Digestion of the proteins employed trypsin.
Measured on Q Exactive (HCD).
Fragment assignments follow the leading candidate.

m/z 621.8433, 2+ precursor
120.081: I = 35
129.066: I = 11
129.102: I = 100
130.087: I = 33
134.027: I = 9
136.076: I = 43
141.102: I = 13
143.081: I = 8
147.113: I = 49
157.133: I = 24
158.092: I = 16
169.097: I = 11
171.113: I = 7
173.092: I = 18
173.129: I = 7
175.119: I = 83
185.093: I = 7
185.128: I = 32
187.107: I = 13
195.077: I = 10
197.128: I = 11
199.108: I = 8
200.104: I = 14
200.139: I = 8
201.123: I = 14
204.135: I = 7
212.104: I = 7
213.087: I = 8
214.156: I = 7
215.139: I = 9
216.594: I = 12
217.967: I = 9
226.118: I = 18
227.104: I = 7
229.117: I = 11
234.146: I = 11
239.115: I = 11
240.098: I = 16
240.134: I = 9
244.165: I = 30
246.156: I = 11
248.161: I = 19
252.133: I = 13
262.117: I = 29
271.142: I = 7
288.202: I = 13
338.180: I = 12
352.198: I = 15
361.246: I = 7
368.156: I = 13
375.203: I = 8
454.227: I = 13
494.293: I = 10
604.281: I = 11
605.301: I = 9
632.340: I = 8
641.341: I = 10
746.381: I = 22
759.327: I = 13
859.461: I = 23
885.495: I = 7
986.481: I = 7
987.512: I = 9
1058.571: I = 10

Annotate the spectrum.
- 157.133: a2
- 158.092: y1-NH3
- 175.119: y1
- 185.128: b2
- 271.142: AAQ internal
- 632.340: y5
- 746.381: y6
- 859.461: y7
- 987.512: y8
- 1058.571: y9

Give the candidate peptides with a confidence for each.
LAAQLNEEAKR
Estimated probability: 0.99

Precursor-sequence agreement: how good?
That is an error of -0.6 ppm, since the calculated m/z is 621.8437.

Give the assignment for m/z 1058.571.
Ion y9 is the peak at m/z 1058.571: the last 9 residues (AQLNEEAKR), charge 1+.